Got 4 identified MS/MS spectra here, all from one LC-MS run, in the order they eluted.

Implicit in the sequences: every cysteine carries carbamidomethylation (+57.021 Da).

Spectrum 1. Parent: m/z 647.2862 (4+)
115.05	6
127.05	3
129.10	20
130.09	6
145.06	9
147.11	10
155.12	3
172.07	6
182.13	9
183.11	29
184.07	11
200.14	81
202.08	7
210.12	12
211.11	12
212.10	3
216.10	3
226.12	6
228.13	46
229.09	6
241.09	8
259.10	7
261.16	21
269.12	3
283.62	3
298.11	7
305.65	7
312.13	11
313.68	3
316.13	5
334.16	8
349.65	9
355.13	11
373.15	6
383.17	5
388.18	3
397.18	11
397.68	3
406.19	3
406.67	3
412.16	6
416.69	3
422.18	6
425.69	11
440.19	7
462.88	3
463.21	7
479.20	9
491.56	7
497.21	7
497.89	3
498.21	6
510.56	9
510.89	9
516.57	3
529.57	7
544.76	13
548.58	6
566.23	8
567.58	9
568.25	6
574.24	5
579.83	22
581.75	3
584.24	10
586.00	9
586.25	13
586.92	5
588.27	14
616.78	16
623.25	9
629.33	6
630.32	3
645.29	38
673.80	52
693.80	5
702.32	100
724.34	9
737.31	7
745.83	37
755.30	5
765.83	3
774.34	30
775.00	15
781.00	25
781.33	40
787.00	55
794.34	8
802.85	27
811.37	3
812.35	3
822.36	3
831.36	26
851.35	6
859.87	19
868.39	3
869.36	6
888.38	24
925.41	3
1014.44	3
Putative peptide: QVPGGGGGGGSGGGGGSGGGGSGGGRGAGGEENK 0.90
Matched intensity: 62%
Peak labels: 147.11 y(1) +K, 261.16 y(2) +N, 544.76 y(12) 2+, 588.27 y(13) 2+ +S, 616.78 y(14) 2+ +G, 645.29 y(15) 2+ +G, 673.80 y(16) 2+ +G, 702.32 y(17) 2+ +G, 745.83 y(18) 2+ +S, 774.34 y(19) 2+ +G, 516.57 y(19) 3+, 802.85 y(20) 2+ +G, 831.36 y(21) 2+ +G, 859.87 y(22) 2+ +G, 888.38 y(23) 2+ +G, 787.00 y(32) 3+, 228.13 b(2) +QV, 724.34 b(10), 811.37 b(11) +S, 868.39 b(12) +G, 925.41 b(13) +G, 129.10 y(1)-H2O, 130.09 y(1)-NH3, 693.80 y(17)-NH3 2+, 765.83 y(19)-NH3 2+, 822.36 y(21)-H2O 2+, 210.12 b(2)-H2O, 211.11 b(2)-NH3, 794.34 b(11)-NH3, 200.14 a(2), 115.05 GG internal, 127.05 GS-H2O internal, 145.06 GS internal, 172.07 GGG internal, 184.07 GGS-H2O internal, 202.08 GGS internal, 212.10 PGG internal, 229.09 GGGG internal, 259.10 GGGS internal, 269.12 PGGG internal, 383.17 PGGGGG internal

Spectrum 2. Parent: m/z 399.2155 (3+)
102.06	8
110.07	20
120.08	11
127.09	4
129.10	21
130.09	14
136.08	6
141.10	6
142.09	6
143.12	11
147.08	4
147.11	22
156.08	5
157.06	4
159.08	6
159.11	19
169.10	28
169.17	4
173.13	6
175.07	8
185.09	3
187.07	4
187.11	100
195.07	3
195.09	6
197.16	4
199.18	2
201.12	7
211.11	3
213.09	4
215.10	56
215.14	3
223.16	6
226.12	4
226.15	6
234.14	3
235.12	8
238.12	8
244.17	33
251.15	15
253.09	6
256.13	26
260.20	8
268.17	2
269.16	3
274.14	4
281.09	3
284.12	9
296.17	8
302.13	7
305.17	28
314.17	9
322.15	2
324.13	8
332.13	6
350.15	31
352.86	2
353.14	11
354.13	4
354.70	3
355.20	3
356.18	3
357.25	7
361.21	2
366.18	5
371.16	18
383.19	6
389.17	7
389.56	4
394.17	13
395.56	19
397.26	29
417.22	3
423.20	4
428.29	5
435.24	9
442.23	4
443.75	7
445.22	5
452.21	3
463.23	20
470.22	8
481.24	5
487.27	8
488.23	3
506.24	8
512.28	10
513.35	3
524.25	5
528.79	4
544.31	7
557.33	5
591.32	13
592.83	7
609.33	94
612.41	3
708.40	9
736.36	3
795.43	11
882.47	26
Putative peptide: VDVSSVPDHLK 0.99
Matched intensity: 60%
Peak labels: 147.11 y(1) +K, 260.20 y(2) +L, 397.26 y(3) +H, 512.28 y(4) +D, 609.33 y(5) +P, 305.17 y(5) 2+, 708.40 y(6) +V, 354.70 y(6) 2+, 795.43 y(7) +S, 882.47 y(8) +S, 215.10 b(2) +VD, 314.17 b(3) +V, 129.10 y(1)-H2O, 130.09 y(1)-NH3, 591.32 y(5)-H2O, 383.19 b(4)-H2O, 470.22 b(5)-H2O, 187.11 a(2), 147.08 SS-CO internal, 157.06 SS-H2O internal, 175.07 SS internal, 185.09 PD-CO internal, 213.09 PD internal, 223.16 HL-CO internal, 251.15 HL internal, 253.09 DH internal, 256.13 VSS-H2O internal, 274.14 VSS internal, 284.12 DVS-H2O internal, 302.13 DVS internal, 350.15 PDH internal, 366.18 DHL internal, 389.17 DVSS internal, 463.23 PDHL internal, 110.07 imm(H)

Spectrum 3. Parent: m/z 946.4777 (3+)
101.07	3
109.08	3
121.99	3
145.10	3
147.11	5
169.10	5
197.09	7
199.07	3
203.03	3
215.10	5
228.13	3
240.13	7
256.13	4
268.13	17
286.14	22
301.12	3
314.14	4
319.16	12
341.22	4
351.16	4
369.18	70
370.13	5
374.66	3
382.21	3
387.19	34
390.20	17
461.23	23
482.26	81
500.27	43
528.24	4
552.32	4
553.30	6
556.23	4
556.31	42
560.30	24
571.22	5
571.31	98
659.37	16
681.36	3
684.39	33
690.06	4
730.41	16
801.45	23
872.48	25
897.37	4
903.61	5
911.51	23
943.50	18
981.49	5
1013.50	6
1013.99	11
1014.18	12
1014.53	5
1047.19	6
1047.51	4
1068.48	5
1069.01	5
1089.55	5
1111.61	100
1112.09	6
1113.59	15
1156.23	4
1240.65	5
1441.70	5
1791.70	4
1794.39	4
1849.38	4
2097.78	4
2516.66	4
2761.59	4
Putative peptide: (carb)-ATATIALQVNGQQGGGSEPAAAAAVVAAGDK 0.90
Matched intensity: 42%
Peak labels: 147.11 y(1) +K, 319.16 y(3) +GD, 390.20 y(4) +A, 461.23 y(5) +A, 560.30 y(6) +V, 659.37 y(7) +V, 730.41 y(8) +A, 801.45 y(9) +A, 872.48 y(10) +A, 943.50 y(11) +A, 1111.61 y(13) +PA, 556.31 y(13) 2+, 1240.65 y(14) +E, 240.13 PAA internal, 341.22 LQV internal, 369.18 EPAA internal, 382.21 PAAAA internal, 101.07 imm(Q)

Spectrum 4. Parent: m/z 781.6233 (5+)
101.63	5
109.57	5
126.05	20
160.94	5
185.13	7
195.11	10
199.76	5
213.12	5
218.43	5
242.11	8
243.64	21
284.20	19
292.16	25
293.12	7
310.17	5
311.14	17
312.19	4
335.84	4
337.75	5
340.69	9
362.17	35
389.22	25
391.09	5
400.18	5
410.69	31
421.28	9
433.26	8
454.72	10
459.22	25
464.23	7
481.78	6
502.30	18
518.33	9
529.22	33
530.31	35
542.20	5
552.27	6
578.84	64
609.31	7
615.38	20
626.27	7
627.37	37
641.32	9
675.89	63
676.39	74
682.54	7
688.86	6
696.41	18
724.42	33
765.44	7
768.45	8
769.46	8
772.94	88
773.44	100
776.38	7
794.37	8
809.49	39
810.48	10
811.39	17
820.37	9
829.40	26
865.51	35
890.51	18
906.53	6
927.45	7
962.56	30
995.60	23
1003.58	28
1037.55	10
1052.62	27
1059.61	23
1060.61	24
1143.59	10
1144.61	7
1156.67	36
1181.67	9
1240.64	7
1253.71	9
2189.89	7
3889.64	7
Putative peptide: ALEQQASTPPPPPPPPLLPGSSAEPPPPPPPPPLPSVGAK 0.90
Matched intensity: 61%
Peak labels: 768.45 y(8), 865.51 y(9) +P, 433.26 y(9) 2+, 962.56 y(10) +P, 481.78 y(10) 2+, 1059.61 y(11) +P, 530.31 y(11) 2+, 1156.67 y(12) +P, 578.84 y(12) 2+, 1253.71 y(13) +P, 627.37 y(13) 2+, 675.89 y(14) 2+ +P, 724.42 y(15) 2+ +P, 772.94 y(16) 2+ +P, 185.13 b(2) +AL, 641.32 b(6), 829.40 b(8) +ST, 552.27 b(5)-H2O, 811.39 b(8)-H2O, 242.11 PGS internal, 292.16 PPP internal, 389.22 PPPP internal, 400.18 PGSSA internal, 421.28 PPLL internal, 502.30 PPPPL internal, 518.33 PPPLL internal, 529.22 PGSSAE internal, 615.38 PPPPLL internal, 676.39 y(14) 2+ 13C, 773.44 y(16) 2+ 13C, 1060.61 y(11) 13C

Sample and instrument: The analysed material came from Homo sapiens. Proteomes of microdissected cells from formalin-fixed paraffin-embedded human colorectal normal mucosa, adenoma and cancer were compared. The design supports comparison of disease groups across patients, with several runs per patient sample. Sample details: material: colorectal tissue, microdissected cells (FFPE); clinical group: adenoma. Peptides were produced with trypsin as the protease. Frag. method: HCD.